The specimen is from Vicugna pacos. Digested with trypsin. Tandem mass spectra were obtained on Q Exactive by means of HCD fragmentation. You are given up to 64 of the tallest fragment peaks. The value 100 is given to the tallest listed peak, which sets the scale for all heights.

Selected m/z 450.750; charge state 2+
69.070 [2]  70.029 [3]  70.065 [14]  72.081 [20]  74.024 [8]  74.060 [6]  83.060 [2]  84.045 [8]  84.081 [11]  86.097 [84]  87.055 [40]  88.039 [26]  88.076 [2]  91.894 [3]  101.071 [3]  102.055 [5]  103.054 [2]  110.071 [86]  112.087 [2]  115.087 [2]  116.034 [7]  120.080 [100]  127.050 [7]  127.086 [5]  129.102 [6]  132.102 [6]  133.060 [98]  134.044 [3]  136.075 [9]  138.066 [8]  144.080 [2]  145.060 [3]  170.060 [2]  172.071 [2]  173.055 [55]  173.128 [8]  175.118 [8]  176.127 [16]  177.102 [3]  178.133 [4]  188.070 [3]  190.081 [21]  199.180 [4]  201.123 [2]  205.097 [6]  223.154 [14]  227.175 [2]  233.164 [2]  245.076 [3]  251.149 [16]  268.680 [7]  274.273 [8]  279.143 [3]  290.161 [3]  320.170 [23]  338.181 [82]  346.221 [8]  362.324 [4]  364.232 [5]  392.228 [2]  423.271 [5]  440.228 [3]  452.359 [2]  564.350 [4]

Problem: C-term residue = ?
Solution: Asparagine (N)

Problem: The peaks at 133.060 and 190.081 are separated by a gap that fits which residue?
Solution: gap=57.021; residue=glycine (G); residue mass=57.021

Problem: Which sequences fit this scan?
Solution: SLHILFGN [0.90]

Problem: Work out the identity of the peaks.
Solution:
immonium L/I	86.10
immonium N	87.06
immonium H	110.07
y1-NH3+	116.03
immonium F	120.08
y1+	133.06
y2-H2O+	172.07
y2-NH3+	173.06
a2+	173.13
internal FG-CO	177.10
y2+	190.08
internal IL-CO	199.18
b2+	201.12
internal FG	205.10
internal LH-CO	223.15
internal IL	227.18
internal LH	251.15
b3-H2O+	320.17
b3+	338.18
internal LHI	364.23
b5+	564.35